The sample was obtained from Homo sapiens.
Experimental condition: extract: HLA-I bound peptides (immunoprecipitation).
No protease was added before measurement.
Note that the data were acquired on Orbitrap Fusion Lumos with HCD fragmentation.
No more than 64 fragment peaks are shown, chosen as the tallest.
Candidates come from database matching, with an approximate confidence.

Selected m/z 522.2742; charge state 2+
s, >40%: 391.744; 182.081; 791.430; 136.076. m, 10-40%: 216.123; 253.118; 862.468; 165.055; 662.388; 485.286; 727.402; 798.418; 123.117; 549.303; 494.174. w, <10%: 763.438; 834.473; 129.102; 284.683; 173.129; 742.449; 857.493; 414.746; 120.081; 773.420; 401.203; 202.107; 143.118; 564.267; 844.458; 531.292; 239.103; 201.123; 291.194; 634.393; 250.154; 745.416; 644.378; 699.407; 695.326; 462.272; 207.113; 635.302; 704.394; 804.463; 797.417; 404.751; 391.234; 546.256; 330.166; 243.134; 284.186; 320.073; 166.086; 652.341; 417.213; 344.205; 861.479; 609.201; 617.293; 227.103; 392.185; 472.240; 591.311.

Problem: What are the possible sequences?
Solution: KVYASLEAY (99%)

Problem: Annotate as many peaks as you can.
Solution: immonium Y at 136.08 | internal-SL-CO at 173.13 | y1 at 182.08 | internal-SL at 201.12 | internal-LE at 243.13 | y2 at 253.12 | internal-SLE at 330.17 | b3 at 391.23 | internal-ASLE at 401.20 | b4 at 462.27 | b5-H2O at 531.29 | b5 at 549.30 | y5-H2O at 564.27 | a6 at 634.39 | y6-H2O at 635.30 | b6-H2O at 644.38 | b6 at 662.39 | a7 at 763.44 | b7-H2O at 773.42 | b7 at 791.43 | a8 at 834.47 | b8-H2O at 844.46 | b8 at 862.47

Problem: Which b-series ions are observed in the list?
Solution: b3, b4, b5, b6, b7 and b8.